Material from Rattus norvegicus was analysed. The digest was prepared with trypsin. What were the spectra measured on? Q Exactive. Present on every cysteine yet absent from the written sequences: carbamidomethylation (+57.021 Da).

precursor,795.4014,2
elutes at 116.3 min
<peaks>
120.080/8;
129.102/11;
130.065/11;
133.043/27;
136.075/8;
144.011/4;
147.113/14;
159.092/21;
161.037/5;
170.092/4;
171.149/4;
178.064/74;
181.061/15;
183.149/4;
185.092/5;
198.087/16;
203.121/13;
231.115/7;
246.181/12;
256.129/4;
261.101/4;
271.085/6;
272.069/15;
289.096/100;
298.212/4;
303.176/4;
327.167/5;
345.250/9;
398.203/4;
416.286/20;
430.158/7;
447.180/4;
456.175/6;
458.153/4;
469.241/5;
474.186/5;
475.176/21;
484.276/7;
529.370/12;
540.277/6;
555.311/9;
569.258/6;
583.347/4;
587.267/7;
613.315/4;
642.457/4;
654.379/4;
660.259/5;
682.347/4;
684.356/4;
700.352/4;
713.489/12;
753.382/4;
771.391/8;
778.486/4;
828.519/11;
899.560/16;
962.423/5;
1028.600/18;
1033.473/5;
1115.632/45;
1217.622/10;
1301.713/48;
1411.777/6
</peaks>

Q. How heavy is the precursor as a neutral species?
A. Take the m/z, subtract 1.00728, multiply what remains by 2, and you get 1588.788 Da.

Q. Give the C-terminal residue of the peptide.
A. Lysine, K.

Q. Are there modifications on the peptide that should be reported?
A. No, nothing to report.

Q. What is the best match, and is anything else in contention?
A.
#1 CQWSEADALLAVVK | 99%

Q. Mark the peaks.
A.
147.11 → y1
246.18 → y2
345.25 → y3
416.29 → y4
529.37 → y5
642.46 → y6
713.49 → y7
828.52 → y8
899.56 → y9
1028.60 → y10
1115.63 → y11
1301.71 → y12
289.10 → b2
475.18 → b3
129.10 → y1-H2O
271.09 → b2-H2O
272.07 → b2-NH3
458.15 → b3-NH3
133.04 → a1
261.10 → a2
447.18 → a3
298.21 → int. ALL
159.09 → Imm-W

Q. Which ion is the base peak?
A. The identity of the m/z 289.096 peak is b2: the first 2 residues (CQ), charge 1+.

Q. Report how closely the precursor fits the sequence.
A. Error in ppm: -2.3 (calculated m/z 795.4032).